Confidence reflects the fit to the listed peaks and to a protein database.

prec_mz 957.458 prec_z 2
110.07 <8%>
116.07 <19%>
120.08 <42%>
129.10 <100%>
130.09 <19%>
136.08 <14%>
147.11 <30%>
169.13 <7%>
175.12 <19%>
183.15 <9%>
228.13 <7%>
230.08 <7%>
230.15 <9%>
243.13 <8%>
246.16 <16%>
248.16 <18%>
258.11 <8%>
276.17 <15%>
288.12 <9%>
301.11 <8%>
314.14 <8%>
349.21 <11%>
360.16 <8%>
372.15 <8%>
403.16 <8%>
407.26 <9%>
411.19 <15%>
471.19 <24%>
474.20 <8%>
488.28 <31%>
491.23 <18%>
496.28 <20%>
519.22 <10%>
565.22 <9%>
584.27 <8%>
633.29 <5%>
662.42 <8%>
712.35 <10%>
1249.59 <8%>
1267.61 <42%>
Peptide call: AADGGFKPTDLETDFTTK (prob. 99%)
Elemental formula: C84H128N20O31; Explained intensity: 59%; Taxon: Neurospora crassa; Observed mass: 1912.901 Da; Order taken from the database: A1-D3, P8-E12, T13-D14
Ions assigned:
110.07 <8%> "?"
116.07 <19%> "?"
120.08 <42%> "Imm-F"
129.10 <100%> "y1-18"
130.09 <19%> "y1-17"
136.08 <14%> "?"
147.11 <30%> "y1"
169.13 <7%> "?"
175.12 <19%> "?"
183.15 <9%> "?"
228.13 <7%> "?"
230.08 <7%> "internal DGG"
230.15 <9%> "y2-18"
243.13 <8%> "?"
246.16 <16%> "?"
248.16 <18%> "y2"
258.11 <8%> "b3"
276.17 <15%> "?"
288.12 <9%> "?"
301.11 <8%> "internal ADGG"
314.14 <8%> "internal PTD"
349.21 <11%> "y3"
360.16 <8%> "?"
372.15 <8%> "b5"
403.16 <8%> "?"
407.26 <9%> "?"
411.19 <15%> "?"
471.19 <24%> "?"
474.20 <8%> "?"
488.28 <31%> "?"
491.23 <18%> "a6"
496.28 <20%> "y4"
519.22 <10%> "b6"
565.22 <9%> "?"
584.27 <8%> "?"
633.29 <5%> "?"
662.42 <8%> "?"
712.35 <10%> "y6"
1249.59 <8%> "y11-18"
1267.61 <42%> "y11"

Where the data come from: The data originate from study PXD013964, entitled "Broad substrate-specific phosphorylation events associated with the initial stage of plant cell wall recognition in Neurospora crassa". In terms of species, the sample is from Neurospora crassa. Sample details: strain: FGSC 2489; genotype: wild type; medium: Vogel's salts, pre-grown on 2% sucrose; treatment: glucomannodextrins; dose: 2 mM; time: 2 minute. The digesting enzyme was trypsin. Measured on Q Exactive.